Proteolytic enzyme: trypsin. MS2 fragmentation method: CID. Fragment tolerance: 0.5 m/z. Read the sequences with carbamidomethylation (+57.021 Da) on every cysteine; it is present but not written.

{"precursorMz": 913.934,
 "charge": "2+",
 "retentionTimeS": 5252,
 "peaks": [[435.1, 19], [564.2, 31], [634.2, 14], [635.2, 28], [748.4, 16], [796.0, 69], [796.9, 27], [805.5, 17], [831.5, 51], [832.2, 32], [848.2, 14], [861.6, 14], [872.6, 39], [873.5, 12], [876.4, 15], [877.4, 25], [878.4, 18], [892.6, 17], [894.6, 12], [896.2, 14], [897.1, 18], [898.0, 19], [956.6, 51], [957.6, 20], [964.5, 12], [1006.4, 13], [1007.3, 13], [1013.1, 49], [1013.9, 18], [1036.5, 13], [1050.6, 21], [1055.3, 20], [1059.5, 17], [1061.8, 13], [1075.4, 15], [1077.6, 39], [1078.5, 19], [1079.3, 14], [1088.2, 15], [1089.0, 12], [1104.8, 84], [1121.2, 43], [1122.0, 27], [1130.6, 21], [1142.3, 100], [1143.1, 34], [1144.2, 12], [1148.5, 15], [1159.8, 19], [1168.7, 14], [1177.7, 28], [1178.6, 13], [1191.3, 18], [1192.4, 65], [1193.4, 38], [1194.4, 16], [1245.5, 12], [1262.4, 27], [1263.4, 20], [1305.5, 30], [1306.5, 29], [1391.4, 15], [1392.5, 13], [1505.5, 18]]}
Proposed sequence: NADGYIDAEELAEIFR isolated at M+1
Reliability: very likely, 90%
Molecular formula: C80H120N20O29 | Monoisotopic mass: 1824.8530 Da | Intensity explained: 30% | Cleavages seen: 9 of 15 | Measured neutral mass: 1825.853 Da (M+1 peak)
Annotation: 435.1 -> y3 | 564.2 -> y4 | 635.2 -> y5 | 748.4 -> y6 | 877.4 -> y7 | 1006.4 -> y8 | 1077.6 -> y9 | 1192.4 -> y10 | 1305.5 -> y11 | 634.2 -> b6 | 1191.3 -> b11 | 1262.4 -> b12 | 1391.4 -> b13 | 1245.5 -> b12-17 | 878.4 -> y7 iso1 | 1078.5 -> y9 iso1 | 1193.4 -> y10 iso1 | 1263.4 -> b12 iso1 | 1306.5 -> y11 iso1 | 1392.5 -> b13 iso1